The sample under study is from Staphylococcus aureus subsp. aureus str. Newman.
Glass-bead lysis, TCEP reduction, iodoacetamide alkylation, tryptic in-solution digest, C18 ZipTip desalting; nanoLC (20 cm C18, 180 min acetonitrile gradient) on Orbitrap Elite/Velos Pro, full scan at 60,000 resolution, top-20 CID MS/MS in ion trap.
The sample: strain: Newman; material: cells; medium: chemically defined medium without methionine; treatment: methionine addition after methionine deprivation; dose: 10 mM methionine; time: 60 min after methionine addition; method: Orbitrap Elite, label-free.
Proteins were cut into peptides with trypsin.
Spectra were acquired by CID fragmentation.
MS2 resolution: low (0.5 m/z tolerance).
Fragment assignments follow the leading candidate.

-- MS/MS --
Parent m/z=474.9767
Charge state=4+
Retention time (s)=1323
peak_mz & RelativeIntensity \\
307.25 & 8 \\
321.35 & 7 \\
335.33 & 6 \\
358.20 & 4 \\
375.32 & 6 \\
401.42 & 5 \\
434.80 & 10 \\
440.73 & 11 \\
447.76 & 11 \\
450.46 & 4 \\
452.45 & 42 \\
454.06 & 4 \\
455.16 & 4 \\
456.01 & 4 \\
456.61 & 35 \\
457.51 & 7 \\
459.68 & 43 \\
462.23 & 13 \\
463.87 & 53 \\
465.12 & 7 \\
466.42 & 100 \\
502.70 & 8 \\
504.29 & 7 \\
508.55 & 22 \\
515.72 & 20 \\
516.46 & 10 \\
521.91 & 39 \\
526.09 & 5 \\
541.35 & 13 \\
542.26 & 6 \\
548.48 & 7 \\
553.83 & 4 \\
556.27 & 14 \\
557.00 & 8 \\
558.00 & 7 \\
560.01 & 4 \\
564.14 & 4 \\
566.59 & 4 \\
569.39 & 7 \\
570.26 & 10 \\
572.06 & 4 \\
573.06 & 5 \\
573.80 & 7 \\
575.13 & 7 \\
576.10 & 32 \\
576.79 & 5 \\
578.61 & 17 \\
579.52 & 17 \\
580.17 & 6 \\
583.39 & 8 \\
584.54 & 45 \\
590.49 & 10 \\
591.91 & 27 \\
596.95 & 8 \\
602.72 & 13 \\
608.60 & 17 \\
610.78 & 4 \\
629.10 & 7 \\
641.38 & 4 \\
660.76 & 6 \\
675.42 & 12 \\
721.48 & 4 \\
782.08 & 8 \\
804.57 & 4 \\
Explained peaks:
ion	m/z
y3	375.32
y7^2	434.80
y11^3	440.73
y4	504.29
b12^3	508.55
b8^2 or y13-H2O^3	515.72
y13^3	521.91
b13^3	541.35
y9^2	556.27
y14^3	576.10
b14^3	584.54
y10^2	591.91
y5	641.38
y13^2	782.08
Plausible peptides: {"(+57.02)-NYKDHANELNHEVEK": "low", "NYKDH(+57.02)ANELNHEVEK": "very low", "NYK(+57.02)DHANELNHEVEK": "very low", "NYKD(+57.02)HANELNHEVEK": "very low"}
Measured neutral mass: 1895.878 Da